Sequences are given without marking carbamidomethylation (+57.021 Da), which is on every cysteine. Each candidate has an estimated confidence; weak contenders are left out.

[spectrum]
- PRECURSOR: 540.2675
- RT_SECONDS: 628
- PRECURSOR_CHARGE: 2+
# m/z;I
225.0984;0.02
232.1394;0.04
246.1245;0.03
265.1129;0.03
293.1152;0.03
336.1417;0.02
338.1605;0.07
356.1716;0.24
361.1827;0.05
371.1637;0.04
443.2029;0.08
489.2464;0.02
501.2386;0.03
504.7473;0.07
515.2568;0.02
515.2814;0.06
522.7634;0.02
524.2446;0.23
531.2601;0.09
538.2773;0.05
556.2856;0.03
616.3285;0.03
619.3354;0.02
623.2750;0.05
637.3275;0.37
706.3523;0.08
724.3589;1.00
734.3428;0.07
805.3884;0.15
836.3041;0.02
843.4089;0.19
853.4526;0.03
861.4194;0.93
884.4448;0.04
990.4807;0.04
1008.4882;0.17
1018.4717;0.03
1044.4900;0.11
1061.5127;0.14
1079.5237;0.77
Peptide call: AFHSLYEGR [99%]
Modifications: none | Theoretical neutral mass: 1078.5196 Da | Precursor error: +0.8 ppm | Intensity explained: 82% | Bond coverage: 7 of 8 | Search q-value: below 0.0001 | Taxon: Saccharomyces cerevisiae
Fragment matches:
* 225.0984 = int(HS)
* 232.1394 = y2+
* 293.1152 = int(YE)
* 338.1605 = b3-H2O+
* 356.1716 = b3+
* 361.1827 = y3+
* 443.2029 = b4+
* 504.7473 = y8++
* 524.2446 = y4+
* 531.2601 = precursor-H2O++
* 538.2773 = b5-H2O+
* 556.2856 = b5+
* 637.3275 = y5+
* 706.3523 = y6-H2O+
* 724.3589 = y6+
* 843.4089 = y7-H2O+
* 861.4194 = y7+
* 990.4807 = y8-H2O+
* 1008.4882 = y8+
* 1079.5237 = precursor+

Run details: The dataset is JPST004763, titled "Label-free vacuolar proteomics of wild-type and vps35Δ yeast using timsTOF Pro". Organism of origin: Saccharomyces cerevisiae. Conditions of this sample: strain: BY4741; material: isolated vacuoles; genotype: vps35 deletion; time: stationary phase. Proteins were cut into peptides with trypsin. What were the spectra measured on? timsTOF Pro.